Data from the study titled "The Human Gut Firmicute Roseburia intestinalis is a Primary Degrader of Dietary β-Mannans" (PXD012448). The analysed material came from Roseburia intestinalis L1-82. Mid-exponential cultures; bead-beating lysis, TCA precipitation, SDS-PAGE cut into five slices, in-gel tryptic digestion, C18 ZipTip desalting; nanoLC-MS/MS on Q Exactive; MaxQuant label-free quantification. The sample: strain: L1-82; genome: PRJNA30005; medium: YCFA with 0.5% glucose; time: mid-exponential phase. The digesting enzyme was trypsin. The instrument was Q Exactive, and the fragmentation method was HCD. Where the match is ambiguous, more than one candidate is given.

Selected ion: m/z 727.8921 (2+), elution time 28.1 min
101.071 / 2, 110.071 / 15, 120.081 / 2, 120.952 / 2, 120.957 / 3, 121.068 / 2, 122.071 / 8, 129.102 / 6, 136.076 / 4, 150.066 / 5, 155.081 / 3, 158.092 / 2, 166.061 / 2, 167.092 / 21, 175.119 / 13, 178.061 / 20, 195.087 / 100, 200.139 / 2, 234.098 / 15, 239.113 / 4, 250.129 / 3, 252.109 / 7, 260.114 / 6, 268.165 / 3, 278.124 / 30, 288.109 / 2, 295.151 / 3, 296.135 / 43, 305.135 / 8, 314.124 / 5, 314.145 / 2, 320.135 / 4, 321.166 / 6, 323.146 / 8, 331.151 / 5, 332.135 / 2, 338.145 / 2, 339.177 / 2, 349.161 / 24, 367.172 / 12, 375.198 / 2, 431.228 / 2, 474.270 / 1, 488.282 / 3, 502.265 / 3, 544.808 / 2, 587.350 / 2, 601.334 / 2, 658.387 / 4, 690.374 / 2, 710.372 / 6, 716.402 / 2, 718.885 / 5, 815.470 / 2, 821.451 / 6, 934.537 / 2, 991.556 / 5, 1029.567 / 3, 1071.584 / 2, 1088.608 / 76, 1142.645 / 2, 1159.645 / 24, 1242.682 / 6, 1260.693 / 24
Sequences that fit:
- GHTAPGLYAVLAER 99%
Mods: none; Molecular formula: C65H103N19O19; Mass error: +1.3 ppm; Matched intensity: 75%; Species: Roseburia intestinalis; Precursor neutral mass: 1453.770 Da; Stretches of unproven order: G1-H2, A12-E13
Fragment annotation: 195.087 [b2], 1088.608 [y10], 296.135 [b3], 278.124 [b3-H2O], 349.161 [b4-H2O], 1159.645 [y11], 1260.693 [y12], 167.092 [a2], 110.071 [H immonium], 175.119 [y1], 367.172 [b4], 1242.682 [y12-H2O], 821.451 [y7], 991.556 [y9], 718.885 [prec-H2O^2+], 658.387 [y6], 239.113 [HT internal], 136.076 [Y immonium], 268.165 [PGL internal], 502.265 [PGLYA internal], 155.081 [PG internal], 488.282 [y4], 339.177 [a4], 601.334 [PGLYAV internal], 544.808 [y10^2+], 375.198 [y3], 1071.584 [y10-NH3], 158.092 [y1-NH3], 587.350 [y5], 934.537 [y8], 690.374 [y13-H2O^2+], 431.228 [PGLY internal]
Probably co-isolated: NAQIDVVSAGQVVR (2+), giving 314.145 [b3], 716.402 [y7], 815.470 [y8], 1029.567 [y10], 1142.645 [y11]